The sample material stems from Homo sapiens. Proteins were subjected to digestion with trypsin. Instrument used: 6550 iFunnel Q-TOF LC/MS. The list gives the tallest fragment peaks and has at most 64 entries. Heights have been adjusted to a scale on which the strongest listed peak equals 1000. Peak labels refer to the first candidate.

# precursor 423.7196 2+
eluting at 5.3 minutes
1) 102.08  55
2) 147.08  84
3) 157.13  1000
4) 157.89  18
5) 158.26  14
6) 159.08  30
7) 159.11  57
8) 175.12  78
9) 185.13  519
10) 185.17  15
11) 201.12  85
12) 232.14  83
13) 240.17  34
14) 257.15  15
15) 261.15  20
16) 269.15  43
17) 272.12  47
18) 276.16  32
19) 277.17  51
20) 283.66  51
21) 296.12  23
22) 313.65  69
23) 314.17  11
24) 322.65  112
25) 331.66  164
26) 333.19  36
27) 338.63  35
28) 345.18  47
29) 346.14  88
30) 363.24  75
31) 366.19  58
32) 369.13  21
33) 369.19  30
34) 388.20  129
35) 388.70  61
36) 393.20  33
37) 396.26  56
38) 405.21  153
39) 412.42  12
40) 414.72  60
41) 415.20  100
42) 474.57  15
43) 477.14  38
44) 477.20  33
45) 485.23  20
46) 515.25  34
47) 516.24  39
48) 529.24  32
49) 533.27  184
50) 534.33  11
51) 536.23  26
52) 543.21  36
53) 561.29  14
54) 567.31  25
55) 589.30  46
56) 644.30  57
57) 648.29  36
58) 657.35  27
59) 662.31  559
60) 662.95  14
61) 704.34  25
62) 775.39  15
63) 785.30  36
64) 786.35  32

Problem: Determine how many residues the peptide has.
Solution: 7 amino acid residues.

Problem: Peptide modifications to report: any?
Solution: None to report.

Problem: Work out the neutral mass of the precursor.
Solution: Neutral mass = 2 × (m/z − 1.00728) = 845.425 Da.

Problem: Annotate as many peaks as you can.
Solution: y1 +R at 175.12, y2 +T at 276.16, y3 +E at 405.21, y4 +Q at 533.27, y5 +E at 662.31, y5(2+) at 331.66, y6 +L at 775.39, y6(2+) at 388.20, b2 +AL at 185.13, b3 +E at 314.17, y4-H2O at 515.25, y4-NH3 at 516.24, y5-H2O at 644.30, y5-H2O(2+) at 322.65, a2 at 157.13, prec-H2O(2+) at 414.72, prec-NH3(2+) at 415.20

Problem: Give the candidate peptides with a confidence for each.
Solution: ALEQETR (confident)

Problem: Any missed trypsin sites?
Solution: Missed sites: 0.

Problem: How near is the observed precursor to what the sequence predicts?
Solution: The m/z calculates to 423.7194, so the error is +0.4 ppm.

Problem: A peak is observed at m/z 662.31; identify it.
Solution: m/z 662.31 corresponds to y5, i.e. the last 5 residues (EQETR), charge 1+.

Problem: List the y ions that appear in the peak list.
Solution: y1, y2, y3, y4, y5 and y6.